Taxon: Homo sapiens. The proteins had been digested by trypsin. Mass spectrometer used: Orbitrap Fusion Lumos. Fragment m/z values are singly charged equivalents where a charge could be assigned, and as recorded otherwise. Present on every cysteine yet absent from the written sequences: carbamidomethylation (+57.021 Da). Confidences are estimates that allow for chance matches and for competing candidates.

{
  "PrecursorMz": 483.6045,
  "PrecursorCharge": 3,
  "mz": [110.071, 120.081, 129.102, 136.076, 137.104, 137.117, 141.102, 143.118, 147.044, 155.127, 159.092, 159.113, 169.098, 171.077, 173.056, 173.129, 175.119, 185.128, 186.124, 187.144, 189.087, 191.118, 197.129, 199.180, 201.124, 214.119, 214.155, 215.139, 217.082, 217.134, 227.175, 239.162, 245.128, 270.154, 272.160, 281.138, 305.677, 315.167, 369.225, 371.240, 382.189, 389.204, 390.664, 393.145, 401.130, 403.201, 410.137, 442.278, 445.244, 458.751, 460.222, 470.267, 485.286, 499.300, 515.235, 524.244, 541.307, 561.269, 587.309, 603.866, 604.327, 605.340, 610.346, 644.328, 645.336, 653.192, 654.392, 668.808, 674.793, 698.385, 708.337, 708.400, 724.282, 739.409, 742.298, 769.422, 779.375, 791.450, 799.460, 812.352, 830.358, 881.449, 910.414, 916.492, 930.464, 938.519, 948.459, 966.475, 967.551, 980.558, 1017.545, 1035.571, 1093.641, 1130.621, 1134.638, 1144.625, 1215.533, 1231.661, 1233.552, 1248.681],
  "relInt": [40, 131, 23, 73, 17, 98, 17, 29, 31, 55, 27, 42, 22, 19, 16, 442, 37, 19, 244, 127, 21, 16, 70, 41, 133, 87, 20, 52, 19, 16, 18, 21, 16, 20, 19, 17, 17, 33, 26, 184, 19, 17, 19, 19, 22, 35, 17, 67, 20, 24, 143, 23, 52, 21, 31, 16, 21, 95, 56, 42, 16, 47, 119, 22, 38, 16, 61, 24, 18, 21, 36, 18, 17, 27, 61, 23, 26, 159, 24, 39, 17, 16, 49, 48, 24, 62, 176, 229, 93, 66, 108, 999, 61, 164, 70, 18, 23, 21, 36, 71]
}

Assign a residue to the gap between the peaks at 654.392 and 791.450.
That is a gap of 137.058, so it matches histidine (H) (residue mass 137.059).

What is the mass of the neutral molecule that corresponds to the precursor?
First m/z − 1.00728, then × 3: 1447.792 Da.

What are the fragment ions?
y9 1035.57 | a2 173.13 | y7 791.45 | b2 201.12 | imm(F) 120.08 | y1-H2O 137.12 | y11 1248.68 | y10 1134.64 | y8 938.52 | y6 654.39 | y1 155.13 | imm(H) 110.07 | b3 315.17 | y4 470.27 | y5 541.31 | y11-NH3 1231.66 | y2 270.15 | int(PFH) 382.19 | int(ALS) 272.16 | b7-H2O^2 389.20

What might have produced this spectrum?
TVNVPFHLALSDK[+8.0142]
Certainty: 99%